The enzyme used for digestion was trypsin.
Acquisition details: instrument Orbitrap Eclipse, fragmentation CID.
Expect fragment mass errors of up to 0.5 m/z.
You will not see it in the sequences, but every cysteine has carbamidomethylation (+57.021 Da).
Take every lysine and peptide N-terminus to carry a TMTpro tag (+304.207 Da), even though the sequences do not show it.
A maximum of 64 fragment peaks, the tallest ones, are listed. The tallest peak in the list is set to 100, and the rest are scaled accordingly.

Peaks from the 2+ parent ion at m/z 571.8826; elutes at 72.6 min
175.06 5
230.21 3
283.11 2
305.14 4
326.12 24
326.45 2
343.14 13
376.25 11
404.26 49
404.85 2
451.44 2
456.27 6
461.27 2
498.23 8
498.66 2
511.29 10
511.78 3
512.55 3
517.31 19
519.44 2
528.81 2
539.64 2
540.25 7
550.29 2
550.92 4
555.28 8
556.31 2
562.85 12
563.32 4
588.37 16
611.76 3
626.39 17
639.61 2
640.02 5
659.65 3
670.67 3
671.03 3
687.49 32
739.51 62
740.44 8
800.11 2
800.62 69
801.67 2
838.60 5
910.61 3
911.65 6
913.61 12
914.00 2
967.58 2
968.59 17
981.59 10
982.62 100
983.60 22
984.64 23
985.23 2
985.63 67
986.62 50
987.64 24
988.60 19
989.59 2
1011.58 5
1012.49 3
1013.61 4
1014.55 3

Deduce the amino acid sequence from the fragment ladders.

The precursor m/z of 571.8826 at charge 2+ translates to a neutral mass of 1141.751 Da.

y ladder, starting at 19.018 for water plus a proton, read from the C-terminus:
y1 175.06: +156.04 = R
y3 343.14: +168.08 = tentatively A + P, order unknown
y4 456.27: +113.13 = L/I
y5 555.28: +99.01 = V
y6 626.39: +71.11 = A
y7 739.51: +113.12 = L/I
Gap from the last y ion to MH+: 403.25 = V with the terminal +304.21

The b ions, taken from the N-terminus, build up from a proton (1.007):
b1 404.26: +403.25 = V with the terminal +304.21
b2 517.31: +113.05 = L/I
b3 588.37: +71.06 = A
b4 687.49: +99.12 = V
b5 800.62: +113.13 = L/I
b7 968.59: +167.97 = tentatively A + P, order unknown
What remains between the final b ion and the whole peptide (MH+, less water)? 156.16 = R

Combined: VLAVL[gap 167.97]R. These steps give only the mass of each gap. L is written for L/I.

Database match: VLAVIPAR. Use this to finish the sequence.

167.97 = PA (calculated 168.090)
The whole peptide comes to 1141.751 Da, against 1141.751 measured.

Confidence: 99%
Peak labels: 800.62: b5; 739.51: y7; 404.26: b1; 687.49: b4; 326.12: y3-17; 517.31: b2; 968.59: b7; 626.39: y6; 588.37: b3; 343.14: y3; 562.85: precursor-18^2; 376.25: a1; 555.28: y5; 740.44: y7 isotope; 456.27: y4; 175.06: y1; 801.67: b5 isotope; 556.31: y5 isotope